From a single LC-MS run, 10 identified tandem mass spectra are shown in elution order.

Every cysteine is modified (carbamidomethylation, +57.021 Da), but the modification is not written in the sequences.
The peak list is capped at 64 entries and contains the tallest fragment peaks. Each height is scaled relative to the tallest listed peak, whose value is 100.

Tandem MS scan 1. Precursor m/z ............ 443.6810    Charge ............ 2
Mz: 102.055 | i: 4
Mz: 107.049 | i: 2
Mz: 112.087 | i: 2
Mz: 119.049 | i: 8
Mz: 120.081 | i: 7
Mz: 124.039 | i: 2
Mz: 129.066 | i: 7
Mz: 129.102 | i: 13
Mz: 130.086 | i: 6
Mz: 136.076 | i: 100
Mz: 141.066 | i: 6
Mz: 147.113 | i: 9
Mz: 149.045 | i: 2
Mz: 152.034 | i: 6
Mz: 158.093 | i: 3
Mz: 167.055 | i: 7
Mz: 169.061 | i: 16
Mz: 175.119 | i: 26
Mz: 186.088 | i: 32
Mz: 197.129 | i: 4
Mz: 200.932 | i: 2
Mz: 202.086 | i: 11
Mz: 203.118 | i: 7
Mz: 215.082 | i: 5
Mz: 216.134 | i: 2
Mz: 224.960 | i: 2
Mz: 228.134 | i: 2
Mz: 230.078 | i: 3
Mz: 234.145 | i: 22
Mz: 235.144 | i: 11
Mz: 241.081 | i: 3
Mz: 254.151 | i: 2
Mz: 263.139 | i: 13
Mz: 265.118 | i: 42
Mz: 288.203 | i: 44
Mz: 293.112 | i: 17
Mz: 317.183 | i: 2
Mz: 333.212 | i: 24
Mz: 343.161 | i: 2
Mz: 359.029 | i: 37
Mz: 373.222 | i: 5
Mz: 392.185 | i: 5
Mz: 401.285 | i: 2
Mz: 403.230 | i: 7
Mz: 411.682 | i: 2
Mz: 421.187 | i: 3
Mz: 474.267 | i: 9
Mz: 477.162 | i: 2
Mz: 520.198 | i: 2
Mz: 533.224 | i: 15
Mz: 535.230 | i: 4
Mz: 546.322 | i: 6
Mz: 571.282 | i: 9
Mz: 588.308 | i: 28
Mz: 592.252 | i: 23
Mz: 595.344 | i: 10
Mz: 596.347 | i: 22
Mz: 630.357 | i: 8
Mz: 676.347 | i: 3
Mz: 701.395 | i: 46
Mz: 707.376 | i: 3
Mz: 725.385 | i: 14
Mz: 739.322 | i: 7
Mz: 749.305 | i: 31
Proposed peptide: M[Oxidation]FGNMDR
Confidence: 90%
Interpreted peaks:
m/z 112.087: Imm-R-NH3
m/z 120.081: Imm-F
m/z 158.093: y1-NH3
m/z 175.119: y1
m/z 411.682: parent-CH4SO++
m/z 421.187: y3
m/z 535.230: y4
m/z 592.252: y5
m/z 739.322: y6

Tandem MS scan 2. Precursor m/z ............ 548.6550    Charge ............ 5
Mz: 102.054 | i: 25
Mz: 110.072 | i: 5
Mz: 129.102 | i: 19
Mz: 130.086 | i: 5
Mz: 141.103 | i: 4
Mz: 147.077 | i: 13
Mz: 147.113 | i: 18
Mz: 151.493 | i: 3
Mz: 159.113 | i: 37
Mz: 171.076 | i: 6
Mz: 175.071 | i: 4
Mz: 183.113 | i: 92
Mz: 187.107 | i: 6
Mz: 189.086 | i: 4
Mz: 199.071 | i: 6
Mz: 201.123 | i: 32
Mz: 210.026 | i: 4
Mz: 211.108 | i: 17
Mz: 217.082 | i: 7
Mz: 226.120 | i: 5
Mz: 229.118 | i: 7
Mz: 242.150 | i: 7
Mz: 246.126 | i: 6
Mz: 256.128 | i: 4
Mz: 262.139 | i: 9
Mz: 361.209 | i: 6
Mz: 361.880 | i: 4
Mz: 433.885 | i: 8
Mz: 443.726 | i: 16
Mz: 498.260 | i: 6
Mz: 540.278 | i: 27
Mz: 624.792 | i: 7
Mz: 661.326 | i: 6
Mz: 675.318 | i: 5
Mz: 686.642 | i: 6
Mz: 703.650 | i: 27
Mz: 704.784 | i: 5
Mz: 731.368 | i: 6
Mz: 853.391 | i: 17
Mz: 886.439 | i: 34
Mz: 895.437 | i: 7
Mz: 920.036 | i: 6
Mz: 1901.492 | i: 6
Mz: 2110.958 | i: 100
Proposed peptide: EVESSVSSAGDKKEEGSM[Oxidation]PQYHVDK
Confidence: 90%
Interpreted peaks:
m/z 102.054: a1
m/z 110.072: Imm-H
m/z 129.102: y1-H2O
m/z 130.086: y1-NH3
m/z 147.113: y1
m/z 201.123: a2
m/z 211.108: b2-H2O
m/z 229.118: b2
m/z 262.139: y2
m/z 361.209: y3
m/z 443.726: y7++
m/z 498.260: y4
m/z 661.326: y5
m/z 703.650: y19+++
m/z 886.439: y7

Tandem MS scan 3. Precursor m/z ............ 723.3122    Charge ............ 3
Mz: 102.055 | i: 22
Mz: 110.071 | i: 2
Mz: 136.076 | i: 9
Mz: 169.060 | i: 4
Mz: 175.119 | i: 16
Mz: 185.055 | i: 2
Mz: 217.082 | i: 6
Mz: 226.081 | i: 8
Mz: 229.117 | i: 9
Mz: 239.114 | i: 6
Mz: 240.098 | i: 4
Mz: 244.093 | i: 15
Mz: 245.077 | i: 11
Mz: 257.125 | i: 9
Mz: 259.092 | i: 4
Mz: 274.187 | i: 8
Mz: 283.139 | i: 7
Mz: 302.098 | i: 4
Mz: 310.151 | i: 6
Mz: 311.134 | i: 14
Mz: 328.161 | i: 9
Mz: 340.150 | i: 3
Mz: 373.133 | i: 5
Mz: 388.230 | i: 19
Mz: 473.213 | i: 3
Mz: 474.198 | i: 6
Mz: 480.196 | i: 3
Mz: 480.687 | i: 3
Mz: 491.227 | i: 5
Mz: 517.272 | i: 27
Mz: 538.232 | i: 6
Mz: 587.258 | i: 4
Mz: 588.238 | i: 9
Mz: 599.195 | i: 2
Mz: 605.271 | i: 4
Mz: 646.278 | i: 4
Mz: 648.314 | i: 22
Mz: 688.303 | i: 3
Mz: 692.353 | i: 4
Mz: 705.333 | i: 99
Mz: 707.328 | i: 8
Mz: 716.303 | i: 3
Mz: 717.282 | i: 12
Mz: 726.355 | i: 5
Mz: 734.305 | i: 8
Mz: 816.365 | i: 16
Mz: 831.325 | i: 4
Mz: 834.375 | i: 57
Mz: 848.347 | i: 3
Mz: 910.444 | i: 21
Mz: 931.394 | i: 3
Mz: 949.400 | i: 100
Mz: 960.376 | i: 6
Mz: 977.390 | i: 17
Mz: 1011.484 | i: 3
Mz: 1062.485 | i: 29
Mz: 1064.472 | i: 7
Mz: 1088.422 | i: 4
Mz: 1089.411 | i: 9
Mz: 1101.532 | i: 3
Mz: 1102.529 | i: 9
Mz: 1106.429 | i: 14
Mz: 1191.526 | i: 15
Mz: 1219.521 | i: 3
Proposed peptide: QGAAYNENEELDEGMENVR
Confidence: 99%
Interpreted peaks:
m/z 102.055: Imm-E
m/z 136.076: Imm-Y
m/z 169.060: b2-NH3
m/z 175.119: y1
m/z 217.082: int(DE-CO)
m/z 226.081: int(NE-H2O)
m/z 229.117: int(LD)
m/z 239.114: b3-H2O
m/z 240.098: b3-NH3
m/z 244.093: int(NE)
m/z 245.077: int(DE)
m/z 257.125: b3
m/z 259.092: int(EE)
m/z 274.187: y2
m/z 302.098: int(DEG)
m/z 310.151: b4-H2O
m/z 311.134: b4-NH3
m/z 328.161: b4
m/z 373.133: int(ENE)
m/z 388.230: y3
m/z 473.213: b5-H2O
m/z 474.198: b5-NH3
m/z 491.227: b5
m/z 517.272: y4
m/z 587.258: b6-H2O
m/z 588.238: b6-NH3
m/z 605.271: b6
m/z 648.314: y5
m/z 688.303: y6-NH3
m/z 705.333: y6
m/z 716.303: b7-H2O
m/z 717.282: b7-NH3
m/z 734.305: b7
m/z 816.365: y7-H2O
m/z 831.325: b8-NH3
m/z 834.375: y7
m/z 848.347: b8
m/z 931.394: y8-H2O
m/z 949.400: y8
m/z 960.376: b9-NH3
m/z 977.390: b9
m/z 1062.485: y9
m/z 1088.422: b10-H2O
m/z 1089.411: b10-NH3
m/z 1106.429: b10
m/z 1191.526: y10
m/z 1219.521: b11

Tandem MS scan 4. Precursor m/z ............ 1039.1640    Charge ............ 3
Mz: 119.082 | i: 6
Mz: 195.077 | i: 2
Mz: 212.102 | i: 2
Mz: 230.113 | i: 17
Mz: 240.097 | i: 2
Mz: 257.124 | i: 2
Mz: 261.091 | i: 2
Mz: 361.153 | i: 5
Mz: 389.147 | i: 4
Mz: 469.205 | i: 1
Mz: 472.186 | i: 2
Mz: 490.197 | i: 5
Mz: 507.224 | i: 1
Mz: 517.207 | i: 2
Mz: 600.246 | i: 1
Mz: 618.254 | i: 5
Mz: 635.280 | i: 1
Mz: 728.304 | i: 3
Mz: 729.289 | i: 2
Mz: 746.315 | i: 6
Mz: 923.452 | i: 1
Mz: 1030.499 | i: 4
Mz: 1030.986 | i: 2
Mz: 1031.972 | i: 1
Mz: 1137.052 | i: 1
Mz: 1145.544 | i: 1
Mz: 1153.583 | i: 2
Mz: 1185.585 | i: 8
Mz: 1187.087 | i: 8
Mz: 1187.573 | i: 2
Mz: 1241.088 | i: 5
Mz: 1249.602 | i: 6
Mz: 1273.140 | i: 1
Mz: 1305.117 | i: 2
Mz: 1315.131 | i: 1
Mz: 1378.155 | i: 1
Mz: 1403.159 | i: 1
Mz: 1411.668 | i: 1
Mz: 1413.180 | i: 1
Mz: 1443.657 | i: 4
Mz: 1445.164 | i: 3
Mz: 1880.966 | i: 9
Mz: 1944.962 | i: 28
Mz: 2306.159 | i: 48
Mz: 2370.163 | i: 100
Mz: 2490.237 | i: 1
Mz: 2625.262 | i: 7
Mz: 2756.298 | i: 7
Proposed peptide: TQMEQQPNVDVRPQLAQCQM[Oxidation]ELTQAR
Confidence: 90%
Interpreted peaks:
m/z 212.102: b2-H2O
m/z 230.113: b2
m/z 257.124: int(QQ)
m/z 261.091: int(ME)
m/z 361.153: b3
m/z 389.147: int(QME)
m/z 472.186: b4-H2O
m/z 490.197: b4
m/z 517.207: int(QMEQ)
m/z 600.246: b5-H2O
m/z 618.254: b5
m/z 728.304: b6-H2O
m/z 729.289: b6-NH3
m/z 746.315: b6
m/z 923.452: y15++
m/z 1030.499: y17++
m/z 1137.052: y19++
m/z 1153.583: y20-CH4SO++
m/z 1185.585: y20++
m/z 1241.088: y21-NH3++
m/z 1249.602: y21++
m/z 1305.117: y22-NH3++
m/z 1378.155: y23++
m/z 1880.966: y16-CH4SO
m/z 1944.962: y16
m/z 2306.159: y20-CH4SO
m/z 2370.163: y20

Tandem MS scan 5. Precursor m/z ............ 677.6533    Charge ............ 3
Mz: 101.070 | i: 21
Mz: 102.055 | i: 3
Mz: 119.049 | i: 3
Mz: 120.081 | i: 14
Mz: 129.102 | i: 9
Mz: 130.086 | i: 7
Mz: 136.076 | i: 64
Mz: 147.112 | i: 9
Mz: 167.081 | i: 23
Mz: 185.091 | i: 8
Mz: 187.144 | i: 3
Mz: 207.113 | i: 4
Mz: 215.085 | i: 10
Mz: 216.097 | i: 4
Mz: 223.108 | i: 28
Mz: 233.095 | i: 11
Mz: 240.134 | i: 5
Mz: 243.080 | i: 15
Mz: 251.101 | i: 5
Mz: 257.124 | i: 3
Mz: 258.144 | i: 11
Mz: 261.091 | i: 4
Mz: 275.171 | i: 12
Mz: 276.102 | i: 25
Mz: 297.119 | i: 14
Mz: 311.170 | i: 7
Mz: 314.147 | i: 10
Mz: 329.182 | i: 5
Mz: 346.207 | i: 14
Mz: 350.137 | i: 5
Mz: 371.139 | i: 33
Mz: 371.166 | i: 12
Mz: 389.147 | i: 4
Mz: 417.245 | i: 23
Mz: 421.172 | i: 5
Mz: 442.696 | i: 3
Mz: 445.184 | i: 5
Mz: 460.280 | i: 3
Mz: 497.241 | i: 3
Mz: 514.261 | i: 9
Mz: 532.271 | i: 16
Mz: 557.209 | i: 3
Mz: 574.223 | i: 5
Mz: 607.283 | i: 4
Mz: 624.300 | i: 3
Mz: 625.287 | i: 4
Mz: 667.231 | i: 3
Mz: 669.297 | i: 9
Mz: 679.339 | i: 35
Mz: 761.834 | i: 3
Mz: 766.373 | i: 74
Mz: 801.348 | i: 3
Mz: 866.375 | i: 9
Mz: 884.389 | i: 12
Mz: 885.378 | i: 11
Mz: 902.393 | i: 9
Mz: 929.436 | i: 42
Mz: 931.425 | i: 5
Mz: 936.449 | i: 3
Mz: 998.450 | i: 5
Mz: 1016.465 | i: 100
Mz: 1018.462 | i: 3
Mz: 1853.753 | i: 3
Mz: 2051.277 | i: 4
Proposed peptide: EMQGQLNTLSYSFDAAQK
Confidence: 99%
Interpreted peaks:
m/z 101.070: Imm-Q
m/z 102.055: a1
m/z 120.081: Imm-F
m/z 129.102: y1-H2O
m/z 130.086: y1-NH3
m/z 136.076: Imm-Y
m/z 147.112: y1
m/z 216.097: int(NT)
m/z 223.108: int(SY-CO)
m/z 233.095: a2
m/z 243.080: b2-H2O
m/z 251.101: int(SY)
m/z 258.144: y2-NH3
m/z 261.091: b2
m/z 275.171: y2
m/z 314.147: int(QGQ)
m/z 329.182: y3-NH3
m/z 346.207: y3
m/z 371.139: b3-H2O
m/z 389.147: b3
m/z 417.245: y4
m/z 421.172: int(SFDA)
m/z 445.184: int(MQGQ)
m/z 514.261: y5-H2O
m/z 532.271: y5
m/z 574.223: b5
m/z 607.283: y11-NH3++
m/z 669.297: b6-H2O
m/z 679.339: y6
m/z 766.373: y7
m/z 801.348: b7
m/z 884.389: b8-H2O
m/z 885.378: b8-NH3
m/z 902.393: b8
m/z 929.436: y8
m/z 998.450: b9-NH3
m/z 1016.465: y9

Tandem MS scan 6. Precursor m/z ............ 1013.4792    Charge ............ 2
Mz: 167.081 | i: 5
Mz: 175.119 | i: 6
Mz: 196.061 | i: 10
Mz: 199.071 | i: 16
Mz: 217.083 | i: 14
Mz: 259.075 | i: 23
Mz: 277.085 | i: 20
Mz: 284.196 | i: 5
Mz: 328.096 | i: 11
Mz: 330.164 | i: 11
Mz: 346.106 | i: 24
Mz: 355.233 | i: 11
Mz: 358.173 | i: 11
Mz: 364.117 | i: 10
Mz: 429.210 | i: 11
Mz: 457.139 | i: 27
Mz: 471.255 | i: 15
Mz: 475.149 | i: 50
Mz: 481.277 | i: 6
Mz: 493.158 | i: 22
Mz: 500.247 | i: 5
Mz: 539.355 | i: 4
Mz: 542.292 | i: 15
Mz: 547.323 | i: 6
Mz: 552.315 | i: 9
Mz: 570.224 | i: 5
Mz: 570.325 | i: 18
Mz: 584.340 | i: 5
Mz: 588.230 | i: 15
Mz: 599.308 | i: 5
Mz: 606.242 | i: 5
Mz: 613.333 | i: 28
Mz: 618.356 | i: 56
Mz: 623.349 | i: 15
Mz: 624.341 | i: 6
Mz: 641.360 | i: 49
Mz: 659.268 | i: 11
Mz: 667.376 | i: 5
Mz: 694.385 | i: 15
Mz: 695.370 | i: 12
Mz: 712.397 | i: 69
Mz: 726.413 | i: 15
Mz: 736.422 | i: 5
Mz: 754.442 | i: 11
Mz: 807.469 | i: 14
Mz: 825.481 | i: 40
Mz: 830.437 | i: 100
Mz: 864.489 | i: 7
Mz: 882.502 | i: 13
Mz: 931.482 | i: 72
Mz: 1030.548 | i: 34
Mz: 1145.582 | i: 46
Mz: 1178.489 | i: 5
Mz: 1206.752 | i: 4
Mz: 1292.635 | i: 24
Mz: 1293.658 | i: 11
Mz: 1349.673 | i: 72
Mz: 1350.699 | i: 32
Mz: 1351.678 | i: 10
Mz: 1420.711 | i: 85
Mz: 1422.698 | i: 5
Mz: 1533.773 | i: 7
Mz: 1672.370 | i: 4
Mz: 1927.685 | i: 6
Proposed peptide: EM[Oxidation]SEIAGFDVTPDAGTTLR
Confidence: 99%
Interpreted peaks:
m/z 175.119: y1
m/z 199.071: int(SE-H2O)
m/z 217.083: int(SE)
m/z 259.075: b2-H2O
m/z 277.085: b2
m/z 330.164: int(SEI)
m/z 346.106: b3-H2O
m/z 364.117: b3
m/z 475.149: b4-H2O
m/z 493.158: b4
m/z 547.323: y5
m/z 588.230: b5-H2O
m/z 606.242: b5
m/z 618.356: y6
m/z 659.268: b6-H2O
m/z 830.437: y8
m/z 931.482: y9
m/z 1030.548: y10
m/z 1145.582: y11
m/z 1178.489: b11-H2O
m/z 1292.635: y12
m/z 1349.673: y13
m/z 1420.711: y14
m/z 1533.773: y15

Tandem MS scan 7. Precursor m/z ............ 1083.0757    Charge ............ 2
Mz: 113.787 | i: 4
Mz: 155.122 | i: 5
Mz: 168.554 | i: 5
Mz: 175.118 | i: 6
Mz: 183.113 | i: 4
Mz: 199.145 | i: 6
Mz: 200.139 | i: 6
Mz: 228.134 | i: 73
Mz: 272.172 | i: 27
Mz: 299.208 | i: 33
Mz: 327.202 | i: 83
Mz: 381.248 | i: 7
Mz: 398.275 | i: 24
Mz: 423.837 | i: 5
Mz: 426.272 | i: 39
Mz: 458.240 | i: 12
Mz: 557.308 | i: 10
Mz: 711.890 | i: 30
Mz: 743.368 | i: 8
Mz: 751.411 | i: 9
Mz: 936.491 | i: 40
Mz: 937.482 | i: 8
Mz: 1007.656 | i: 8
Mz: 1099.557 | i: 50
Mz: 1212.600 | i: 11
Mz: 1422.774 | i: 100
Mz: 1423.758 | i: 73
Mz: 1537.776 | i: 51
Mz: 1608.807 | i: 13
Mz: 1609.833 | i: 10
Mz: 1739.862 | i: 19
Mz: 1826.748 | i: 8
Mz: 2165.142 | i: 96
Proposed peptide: AGVVVMADPLLYGQSTYKPR
Confidence: 99%
Interpreted peaks:
m/z 175.118: y1
m/z 199.145: int(VV)
m/z 200.139: a3
m/z 228.134: b3
m/z 272.172: y2
m/z 299.208: a4
m/z 327.202: b4
m/z 398.275: a5
m/z 426.272: b5
m/z 557.308: b6
m/z 711.890: y12++
m/z 743.368: b8
m/z 751.411: y6
m/z 936.491: y8
m/z 1099.557: y9
m/z 1422.774: y12
m/z 1537.776: y13
m/z 1608.807: y14
m/z 1739.862: y15
m/z 2165.142: parent

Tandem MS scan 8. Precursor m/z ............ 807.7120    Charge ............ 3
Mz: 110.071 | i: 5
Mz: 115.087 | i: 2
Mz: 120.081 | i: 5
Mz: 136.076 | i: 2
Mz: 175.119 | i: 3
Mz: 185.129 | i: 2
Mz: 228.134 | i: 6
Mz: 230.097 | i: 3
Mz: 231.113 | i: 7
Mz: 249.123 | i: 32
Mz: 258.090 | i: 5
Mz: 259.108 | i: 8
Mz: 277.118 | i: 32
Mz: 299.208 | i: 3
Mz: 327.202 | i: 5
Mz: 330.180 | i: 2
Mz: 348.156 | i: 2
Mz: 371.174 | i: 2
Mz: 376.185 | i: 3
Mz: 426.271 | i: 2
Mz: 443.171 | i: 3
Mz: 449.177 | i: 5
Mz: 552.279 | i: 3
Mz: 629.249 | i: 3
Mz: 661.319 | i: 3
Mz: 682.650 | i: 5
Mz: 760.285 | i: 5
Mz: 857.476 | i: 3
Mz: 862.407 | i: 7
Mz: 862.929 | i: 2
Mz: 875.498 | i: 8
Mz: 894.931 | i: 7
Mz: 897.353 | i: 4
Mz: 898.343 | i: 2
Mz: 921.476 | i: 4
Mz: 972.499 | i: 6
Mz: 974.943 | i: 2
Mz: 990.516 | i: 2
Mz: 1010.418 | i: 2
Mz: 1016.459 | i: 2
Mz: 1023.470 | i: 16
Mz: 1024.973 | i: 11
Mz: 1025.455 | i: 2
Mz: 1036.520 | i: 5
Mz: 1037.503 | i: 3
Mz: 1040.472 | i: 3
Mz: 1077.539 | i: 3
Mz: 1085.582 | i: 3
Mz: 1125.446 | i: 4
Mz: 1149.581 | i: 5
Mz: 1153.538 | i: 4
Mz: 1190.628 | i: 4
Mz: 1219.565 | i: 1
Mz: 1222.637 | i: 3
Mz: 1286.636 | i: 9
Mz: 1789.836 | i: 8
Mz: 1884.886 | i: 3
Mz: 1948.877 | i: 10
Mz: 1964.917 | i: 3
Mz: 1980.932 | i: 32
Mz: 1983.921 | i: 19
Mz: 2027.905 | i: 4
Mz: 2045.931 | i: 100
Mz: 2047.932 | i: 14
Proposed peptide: EFVPCGQWMHIDATNVM[Oxidation]ITR
Confidence: 90%
Interpreted peaks:
m/z 110.071: Imm-H
m/z 120.081: Imm-F
m/z 175.119: y1
m/z 230.097: int(PC-CO)
m/z 249.123: a2
m/z 258.090: int(PC)
m/z 259.108: b2-H2O
m/z 277.118: b2
m/z 376.185: b3
m/z 443.171: int(PCGQ)
m/z 629.249: int(PCGQW)
m/z 682.650: y17+++
m/z 760.285: int(PCGQWM)
m/z 862.929: y15-CH4SO++
m/z 894.931: y15++
m/z 921.476: y8
m/z 974.943: y16++
m/z 1023.470: y17++
m/z 1036.520: y9
m/z 1149.581: y10
m/z 1286.636: y11
m/z 1884.886: y16-CH4SO
m/z 1948.877: y16
m/z 2027.905: y17-H2O
m/z 2045.931: y17

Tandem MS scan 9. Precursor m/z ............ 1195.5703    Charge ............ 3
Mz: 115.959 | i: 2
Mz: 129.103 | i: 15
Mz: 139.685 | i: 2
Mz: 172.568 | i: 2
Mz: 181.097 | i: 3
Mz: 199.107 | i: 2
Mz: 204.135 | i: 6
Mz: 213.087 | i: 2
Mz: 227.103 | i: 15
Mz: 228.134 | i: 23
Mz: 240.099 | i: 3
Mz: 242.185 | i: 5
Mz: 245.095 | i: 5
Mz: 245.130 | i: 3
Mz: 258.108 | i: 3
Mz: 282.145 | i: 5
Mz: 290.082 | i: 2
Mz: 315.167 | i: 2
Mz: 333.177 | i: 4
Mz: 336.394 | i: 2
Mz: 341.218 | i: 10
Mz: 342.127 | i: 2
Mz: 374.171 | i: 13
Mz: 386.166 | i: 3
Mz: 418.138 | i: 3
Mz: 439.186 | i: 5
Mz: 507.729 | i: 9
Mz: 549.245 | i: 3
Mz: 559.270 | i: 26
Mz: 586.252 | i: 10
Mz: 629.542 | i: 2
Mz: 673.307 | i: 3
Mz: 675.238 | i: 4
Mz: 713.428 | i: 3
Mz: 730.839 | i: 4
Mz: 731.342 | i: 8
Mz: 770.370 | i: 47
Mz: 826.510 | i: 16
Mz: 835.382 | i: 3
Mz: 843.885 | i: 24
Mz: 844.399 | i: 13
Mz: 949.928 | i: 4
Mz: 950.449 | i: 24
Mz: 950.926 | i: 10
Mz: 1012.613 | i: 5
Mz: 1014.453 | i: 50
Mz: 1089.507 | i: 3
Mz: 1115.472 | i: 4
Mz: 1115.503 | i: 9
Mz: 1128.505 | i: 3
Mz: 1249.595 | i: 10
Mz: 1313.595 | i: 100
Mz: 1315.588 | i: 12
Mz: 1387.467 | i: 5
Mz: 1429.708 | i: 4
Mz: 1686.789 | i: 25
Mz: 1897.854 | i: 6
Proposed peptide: INLKPFISVCEQQEPDPEFPTTPM[Oxidation]PNPEEGK
Confidence: 99%
Interpreted peaks:
m/z 129.103: y1-H2O
m/z 181.097: int(PT-H2O)
m/z 199.107: int(PT)
m/z 204.135: y2
m/z 213.087: int(PD)
m/z 227.103: int(EP)
m/z 228.134: b2
m/z 240.099: int(EQ-H2O)
m/z 242.185: int(LK)
m/z 245.095: int(PM[Oxidation])
m/z 245.130: int(PF)
m/z 258.108: int(EQ)
m/z 290.082: int(CE)
m/z 315.167: y3-H2O
m/z 333.177: y3
m/z 341.218: b3
m/z 342.127: int(EPD)
m/z 374.171: int(PEF)
m/z 386.166: int(EQQ)
m/z 418.138: int(CEQ)
m/z 507.729: y9++
m/z 549.245: y10-H2O++
m/z 559.270: y5
m/z 586.252: int(PDPEF)
m/z 673.307: y6
m/z 713.428: b6
m/z 730.839: y13++
m/z 770.370: y7
m/z 826.510: b7
m/z 835.382: y15-NH3++
m/z 843.885: y15++
m/z 949.928: y17++
m/z 950.449: y9-CH4SO
m/z 1012.613: b9
m/z 1014.453: y9
m/z 1115.503: y10
m/z 1249.595: y12-CH4SO
m/z 1313.595: y12
m/z 1686.789: y15

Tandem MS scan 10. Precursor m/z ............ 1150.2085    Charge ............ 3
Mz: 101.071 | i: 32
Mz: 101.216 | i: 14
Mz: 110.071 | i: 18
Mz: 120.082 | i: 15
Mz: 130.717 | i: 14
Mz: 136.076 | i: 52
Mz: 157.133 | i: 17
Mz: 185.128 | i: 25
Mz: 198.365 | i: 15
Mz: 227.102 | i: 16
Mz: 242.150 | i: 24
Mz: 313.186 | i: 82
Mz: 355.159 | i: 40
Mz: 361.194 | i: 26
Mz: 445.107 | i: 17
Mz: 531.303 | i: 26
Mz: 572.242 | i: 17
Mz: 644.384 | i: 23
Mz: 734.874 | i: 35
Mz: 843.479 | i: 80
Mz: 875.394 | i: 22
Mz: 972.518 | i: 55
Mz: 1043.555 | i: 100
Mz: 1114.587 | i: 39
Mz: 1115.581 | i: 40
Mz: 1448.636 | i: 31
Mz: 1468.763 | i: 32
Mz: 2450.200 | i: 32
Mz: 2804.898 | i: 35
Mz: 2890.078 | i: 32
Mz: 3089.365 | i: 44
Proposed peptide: ALQLQGMYEVHVDSMDYPEQAAEGAALAVWR
Confidence: 90%
Interpreted peaks:
m/z 101.071: Imm-Q
m/z 110.071: Imm-H
m/z 136.076: Imm-Y
m/z 157.133: a2
m/z 185.128: b2
m/z 227.102: int(PE)
m/z 242.150: int(LQ)
m/z 313.186: b3
m/z 355.159: int(PEQ)
m/z 361.194: y2
m/z 531.303: y4
m/z 644.384: y5
m/z 734.874: y14++
m/z 843.479: y8
m/z 972.518: y9
m/z 1043.555: y10
m/z 1114.587: y11
m/z 1115.581: y11 isotope
m/z 1468.763: y14

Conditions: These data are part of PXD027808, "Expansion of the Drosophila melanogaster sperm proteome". Species of origin: Drosophila melanogaster. Sample conditions: strain: w1118; material: sperm from seminal vesicles; time: 7 days old; medium: cornmeal medium. Cleavage enzyme: trypsin. The instrument used was Q Exactive.